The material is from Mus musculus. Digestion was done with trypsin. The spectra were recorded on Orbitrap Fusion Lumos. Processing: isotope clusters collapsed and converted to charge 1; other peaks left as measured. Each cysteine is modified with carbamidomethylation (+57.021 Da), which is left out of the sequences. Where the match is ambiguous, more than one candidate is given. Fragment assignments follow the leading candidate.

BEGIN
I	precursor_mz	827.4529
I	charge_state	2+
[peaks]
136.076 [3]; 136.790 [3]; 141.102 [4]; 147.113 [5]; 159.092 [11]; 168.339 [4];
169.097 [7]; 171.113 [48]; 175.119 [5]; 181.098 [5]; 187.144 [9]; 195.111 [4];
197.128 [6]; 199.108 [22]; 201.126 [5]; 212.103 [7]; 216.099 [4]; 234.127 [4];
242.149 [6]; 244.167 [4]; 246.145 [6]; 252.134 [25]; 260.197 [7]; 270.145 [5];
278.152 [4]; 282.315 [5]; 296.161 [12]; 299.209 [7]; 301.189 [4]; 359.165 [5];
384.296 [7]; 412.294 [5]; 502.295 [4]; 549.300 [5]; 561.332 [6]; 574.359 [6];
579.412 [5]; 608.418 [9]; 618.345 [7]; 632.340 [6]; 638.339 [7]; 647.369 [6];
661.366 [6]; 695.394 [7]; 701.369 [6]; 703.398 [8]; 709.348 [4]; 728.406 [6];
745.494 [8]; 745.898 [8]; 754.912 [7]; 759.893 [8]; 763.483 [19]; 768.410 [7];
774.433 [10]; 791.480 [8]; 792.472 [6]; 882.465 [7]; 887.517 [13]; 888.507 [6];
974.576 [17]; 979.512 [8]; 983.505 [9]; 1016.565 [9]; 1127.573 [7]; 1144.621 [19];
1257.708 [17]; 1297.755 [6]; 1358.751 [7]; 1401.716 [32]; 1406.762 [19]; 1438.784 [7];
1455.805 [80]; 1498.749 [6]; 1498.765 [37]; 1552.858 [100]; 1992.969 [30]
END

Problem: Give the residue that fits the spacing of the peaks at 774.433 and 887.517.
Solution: A residue mass of 113.084, that of leucine or isoleucine (L/I), matches the observed gap of 113.084.

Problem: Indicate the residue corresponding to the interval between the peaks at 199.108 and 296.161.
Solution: The gap equals 97.053 and corresponds to proline (P), which has a residue mass of 97.053.

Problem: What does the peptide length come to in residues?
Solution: Length: 15 residues.

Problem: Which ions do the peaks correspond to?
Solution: 147.113 -> y1+ +K; 260.197 -> y2+ +L; 574.359 -> y5+ +NSL; 703.398 -> y6+ +E; 774.433 -> y7+ +A; 887.517 -> y8+ +L; 1016.565 -> y9+ +E; 1144.621 -> y10+ +Q; 1257.708 -> y11+ +L; 1358.751 -> y12+ +T; 1455.805 -> y13+ +P; 728.406 -> y13++; 1552.858 -> y14+ +P; 199.108 -> b2+ +TP; 296.161 -> b3+ +P; 1438.784 -> y13-NH3+; 181.098 -> b2-H2O+; 278.152 -> b3-H2O+; 171.113 -> a2+; 195.111 -> internal-PP; 242.149 -> internal-LQ

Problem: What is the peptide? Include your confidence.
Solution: TPPTLQELAENSLLK (very high)

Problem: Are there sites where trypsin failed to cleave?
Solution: The peptide contains none.